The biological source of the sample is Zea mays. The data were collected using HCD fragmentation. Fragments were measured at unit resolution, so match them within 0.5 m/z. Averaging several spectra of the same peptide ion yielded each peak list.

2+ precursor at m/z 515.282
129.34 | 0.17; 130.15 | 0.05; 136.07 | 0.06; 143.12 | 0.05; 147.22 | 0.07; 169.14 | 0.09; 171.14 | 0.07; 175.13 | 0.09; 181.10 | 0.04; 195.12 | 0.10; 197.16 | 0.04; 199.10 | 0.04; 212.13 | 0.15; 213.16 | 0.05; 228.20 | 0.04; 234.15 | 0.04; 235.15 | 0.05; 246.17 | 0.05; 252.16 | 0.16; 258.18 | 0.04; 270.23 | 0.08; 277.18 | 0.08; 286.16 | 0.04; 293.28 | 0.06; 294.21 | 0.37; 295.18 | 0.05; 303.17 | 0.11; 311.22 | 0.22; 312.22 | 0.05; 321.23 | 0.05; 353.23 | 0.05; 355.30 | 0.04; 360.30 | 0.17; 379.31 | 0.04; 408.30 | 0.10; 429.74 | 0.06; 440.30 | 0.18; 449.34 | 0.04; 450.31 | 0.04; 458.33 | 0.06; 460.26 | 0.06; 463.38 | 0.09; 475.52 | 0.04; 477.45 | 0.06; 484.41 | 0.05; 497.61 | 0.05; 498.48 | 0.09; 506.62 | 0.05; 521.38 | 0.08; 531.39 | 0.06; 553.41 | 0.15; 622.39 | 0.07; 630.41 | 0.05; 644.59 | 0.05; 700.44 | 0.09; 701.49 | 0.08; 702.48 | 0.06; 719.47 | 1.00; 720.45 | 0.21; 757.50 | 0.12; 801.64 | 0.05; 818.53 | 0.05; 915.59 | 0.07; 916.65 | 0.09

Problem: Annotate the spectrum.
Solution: 147.22 = y1; 195.12 = b2-17; 212.13 = b2; 234.15 = y2; 252.16 = y5-18^2; 293.28 = b3-18; 294.21 = b3-17; 303.17 = y3-18; 311.22 = b3; 321.23 = y3; 360.30 = y7^2; 408.30 = y4 or b4; 458.33 = y9^2; 521.38 = y5; 719.47 = y7; 720.45 = y7 isotope; 818.53 = y8; 915.59 = y9

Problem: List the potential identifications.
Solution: NPVPTLSSSK 0.99

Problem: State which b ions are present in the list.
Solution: b2 and b3.

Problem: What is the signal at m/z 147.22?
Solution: At m/z 147.22: y1, corresponding to the last residue (K), charge 1+.